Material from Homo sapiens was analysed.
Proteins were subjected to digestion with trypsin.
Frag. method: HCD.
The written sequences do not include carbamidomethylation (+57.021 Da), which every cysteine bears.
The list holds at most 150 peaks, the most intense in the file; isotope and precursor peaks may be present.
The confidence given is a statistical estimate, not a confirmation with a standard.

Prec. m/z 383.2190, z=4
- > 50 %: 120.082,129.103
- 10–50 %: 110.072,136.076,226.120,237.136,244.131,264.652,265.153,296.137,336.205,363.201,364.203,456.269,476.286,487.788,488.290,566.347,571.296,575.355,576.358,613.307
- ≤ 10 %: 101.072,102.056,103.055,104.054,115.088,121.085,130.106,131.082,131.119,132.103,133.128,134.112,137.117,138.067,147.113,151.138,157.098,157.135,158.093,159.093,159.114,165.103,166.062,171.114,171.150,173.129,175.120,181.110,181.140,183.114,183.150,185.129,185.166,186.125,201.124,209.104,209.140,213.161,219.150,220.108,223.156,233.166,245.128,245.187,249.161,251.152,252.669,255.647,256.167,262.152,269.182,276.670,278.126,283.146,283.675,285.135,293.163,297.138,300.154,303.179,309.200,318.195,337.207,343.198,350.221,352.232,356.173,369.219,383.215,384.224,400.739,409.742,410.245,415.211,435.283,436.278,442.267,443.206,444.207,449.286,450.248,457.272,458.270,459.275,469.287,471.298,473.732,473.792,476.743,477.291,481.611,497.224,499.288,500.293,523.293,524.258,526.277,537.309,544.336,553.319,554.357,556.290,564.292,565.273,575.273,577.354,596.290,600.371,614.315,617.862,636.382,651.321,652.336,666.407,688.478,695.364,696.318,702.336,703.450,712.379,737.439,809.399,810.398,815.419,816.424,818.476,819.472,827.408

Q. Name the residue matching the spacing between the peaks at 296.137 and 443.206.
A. Here the gap is 147.069, a match for phenylalanine (F) with its residue mass of 147.068.

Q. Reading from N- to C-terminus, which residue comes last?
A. Arginine, written R.

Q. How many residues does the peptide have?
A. Peptide length = 14 residues.

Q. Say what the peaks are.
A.
175.120,y1 +R
262.152,y2 +S
363.201,y3 +T
476.286,y4 +I
575.355,y5 +V
703.450,y6 +K
352.232,y6++
818.476,y7 +D
409.742,y7++
487.788,y9++ +GV
544.336,y10++ +L
617.862,y11++ +F
481.611,y13+++ +AH
296.137,b3 +SAH
443.206,b4 +F
556.290,b5 +L
613.307,b6 +G
712.379,b7 +V
827.408,b8 +D
158.093,y1-NH3
245.128,y2-NH3
458.270,y4-H2O
400.739,y7-H2O++
278.126,b3-H2O
809.399,b8-H2O
131.082,a2
415.211,a4
383.215,precursor++++
129.103,int(GV-CO)
157.098,int(GV)
171.114,int(LG)
181.110,int(AH-CO)
185.166,int(VI-CO)
209.104,int(AH)
213.161,int(VI)
244.131,int(DK)
285.135,int(HF)
343.198,int(VDK)
356.173,int(AHF)
442.267,int(VDKV)
110.072,immonium H
120.082,immonium F
121.085,immonium F 13C
130.106,int(GV-CO) 13C
297.138,b3 13C
364.203,y3 13C
410.245,y7++ 13C
444.207,b4 13C
459.275,y4-H2O 13C
477.291,y4 13C
488.290,y9++ 13C
576.358,y5 13C
614.315,b6 13C
810.398,b8-H2O 13C
819.472,y7 13C

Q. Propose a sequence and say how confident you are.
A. SAHFLGVDKVITSR
Probability: 99%

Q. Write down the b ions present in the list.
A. b3, b4, b5, b6, b7 and b8.

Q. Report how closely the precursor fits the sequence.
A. Theoretical m/z = 383.2163, thus error = +7.0 ppm.

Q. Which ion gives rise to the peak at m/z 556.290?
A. mz=556.290; ion=b5; description=the first 5 residues (SAHFL), charge 1+